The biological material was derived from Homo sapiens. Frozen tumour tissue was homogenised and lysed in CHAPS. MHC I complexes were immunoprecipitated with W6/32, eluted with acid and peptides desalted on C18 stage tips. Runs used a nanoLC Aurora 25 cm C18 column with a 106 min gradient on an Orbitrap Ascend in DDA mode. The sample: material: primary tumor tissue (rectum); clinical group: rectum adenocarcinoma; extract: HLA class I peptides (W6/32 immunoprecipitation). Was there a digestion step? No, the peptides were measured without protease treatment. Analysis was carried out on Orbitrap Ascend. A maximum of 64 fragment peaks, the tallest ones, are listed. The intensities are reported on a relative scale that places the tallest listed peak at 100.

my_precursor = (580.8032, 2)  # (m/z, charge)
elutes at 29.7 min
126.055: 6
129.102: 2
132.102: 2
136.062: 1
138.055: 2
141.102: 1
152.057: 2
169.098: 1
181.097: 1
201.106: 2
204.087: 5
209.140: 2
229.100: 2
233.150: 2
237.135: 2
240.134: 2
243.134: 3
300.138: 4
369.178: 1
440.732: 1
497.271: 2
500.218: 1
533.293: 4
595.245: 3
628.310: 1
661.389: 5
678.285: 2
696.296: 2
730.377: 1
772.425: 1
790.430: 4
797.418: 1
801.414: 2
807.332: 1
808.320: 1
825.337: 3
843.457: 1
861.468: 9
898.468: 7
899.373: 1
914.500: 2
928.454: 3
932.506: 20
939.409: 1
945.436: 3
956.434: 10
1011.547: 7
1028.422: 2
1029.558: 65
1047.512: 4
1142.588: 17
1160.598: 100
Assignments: 1160.60 [prec]; 1029.56 [y10]; 932.51 [y9]; 861.47 [y8]; 1011.55 [y10-H2O]; 661.39 [y6]; 300.14 [b3]; 533.29 [y5]; 790.43 [y7]; 928.45 [b9]; 240.13 [internal-PAA]; 201.11 [a2]; 229.10 [b2]; 233.15 [y2]; 914.50 [y9-H2O]; 132.10 [y1]; 497.27 [internal-PAAEK]; 141.10 [internal-PA-CO]; 628.31 [b6]; 500.22 [b5]; 772.43 [y7-H2O]; 369.18 [internal-PAAE]; 843.46 [y8-H2O]; 169.10 [internal-PA]
Sequence: MPAAEKGKDTL 99%
Chemical formula: C49H85N13O17S; Theoretical neutral mass: 1159.5907 Da; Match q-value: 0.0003; Protein: Transport and Golgi organization protein 1 homolog (MIA3, Q5JRA6); Protein positions: 507-517; Neutral mass: 1159.592 Da; Residues whose order the peaks leave open: G7-D9